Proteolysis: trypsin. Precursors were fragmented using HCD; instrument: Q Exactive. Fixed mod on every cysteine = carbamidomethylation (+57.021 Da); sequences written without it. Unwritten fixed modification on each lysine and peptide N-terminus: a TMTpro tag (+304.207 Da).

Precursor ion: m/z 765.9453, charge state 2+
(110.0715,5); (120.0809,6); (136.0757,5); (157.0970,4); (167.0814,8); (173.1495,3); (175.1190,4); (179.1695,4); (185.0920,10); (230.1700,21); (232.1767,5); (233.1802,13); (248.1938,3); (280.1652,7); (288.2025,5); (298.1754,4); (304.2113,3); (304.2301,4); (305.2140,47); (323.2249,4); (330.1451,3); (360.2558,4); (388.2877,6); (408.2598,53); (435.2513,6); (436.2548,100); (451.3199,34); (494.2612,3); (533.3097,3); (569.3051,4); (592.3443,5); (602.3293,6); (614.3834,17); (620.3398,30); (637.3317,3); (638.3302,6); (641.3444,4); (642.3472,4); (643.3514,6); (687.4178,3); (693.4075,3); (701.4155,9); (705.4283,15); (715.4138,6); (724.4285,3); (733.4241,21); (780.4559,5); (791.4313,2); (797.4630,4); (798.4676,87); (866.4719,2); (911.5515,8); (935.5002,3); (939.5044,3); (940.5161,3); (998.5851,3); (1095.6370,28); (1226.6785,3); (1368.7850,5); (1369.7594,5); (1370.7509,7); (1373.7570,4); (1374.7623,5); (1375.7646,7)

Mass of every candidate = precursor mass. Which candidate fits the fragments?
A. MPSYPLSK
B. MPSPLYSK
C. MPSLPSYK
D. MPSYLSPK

Option C, MPSLPSYK.

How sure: 99%
Assigned peaks: {"436.2548": "b1", "798.4676": "y4", "408.2598": "a1", "305.2140": "cleaved tag", "451.3199": "y1", "620.3398": "b3", "1095.6370": "y7", "733.4241": "b4", "614.3834": "y2", "705.4283": "a4", "185.0920": "int(PS)", "701.4155": "y3", "911.5515": "y5", "167.0814": "int(PS-H2O)", "280.1652": "int(PSL-H2O)", "715.4138": "b4-H2O", "602.3293": "b3-H2O", "592.3443": "a3", "780.4559": "y4-H2O", "136.0757": "immonium Y", "298.1754": "int(PSL)", "157.0970": "int(PS-CO)", "998.5851": "y6", "533.3097": "b2"}